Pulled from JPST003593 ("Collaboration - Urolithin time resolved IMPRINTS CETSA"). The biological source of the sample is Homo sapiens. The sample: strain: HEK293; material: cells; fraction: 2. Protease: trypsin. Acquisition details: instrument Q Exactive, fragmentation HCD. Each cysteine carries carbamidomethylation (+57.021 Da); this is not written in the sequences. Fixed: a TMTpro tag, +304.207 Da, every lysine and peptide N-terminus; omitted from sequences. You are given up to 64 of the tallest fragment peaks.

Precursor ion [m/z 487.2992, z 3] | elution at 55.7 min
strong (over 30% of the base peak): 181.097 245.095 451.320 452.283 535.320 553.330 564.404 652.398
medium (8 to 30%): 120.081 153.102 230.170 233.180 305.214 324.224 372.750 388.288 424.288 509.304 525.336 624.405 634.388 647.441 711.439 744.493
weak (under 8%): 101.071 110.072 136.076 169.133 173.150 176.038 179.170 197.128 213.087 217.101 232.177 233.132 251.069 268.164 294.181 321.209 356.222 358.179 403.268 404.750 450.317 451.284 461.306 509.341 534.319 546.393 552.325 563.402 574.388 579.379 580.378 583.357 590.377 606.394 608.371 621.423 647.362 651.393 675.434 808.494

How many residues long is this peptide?
The peptide is 7 residues long.

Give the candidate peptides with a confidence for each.
* FTVPM(ox)LK, probability 99%

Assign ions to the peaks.
Imm-F: 120.081
int. VP-CO: 169.133
int. VP: 197.128
int. PM(ox)-CO: 217.101
int. PM(ox): 245.095
intact tag: 305.214
y3-CH4SO²⁺: 324.224
y3²⁺: 356.222
int. PM(ox)L: 358.179
y4-CH4SO²⁺: 372.750
y4²⁺: 404.750
a1: 424.288
y1: 451.320
b1: 452.283
a2: 525.336
b2-H2O: 535.320
y2-H2O: 546.393
b2: 553.330
y2: 564.404
a3: 624.405
b3-H2O: 634.388
y3-CH4SO: 647.441
b3: 652.398
y3: 711.439
y4-CH4SO: 744.493
y4: 808.494

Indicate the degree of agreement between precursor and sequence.
Calculated m/z 487.2995 implies an error of -0.5 ppm.

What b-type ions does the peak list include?
b1, b2 and b3.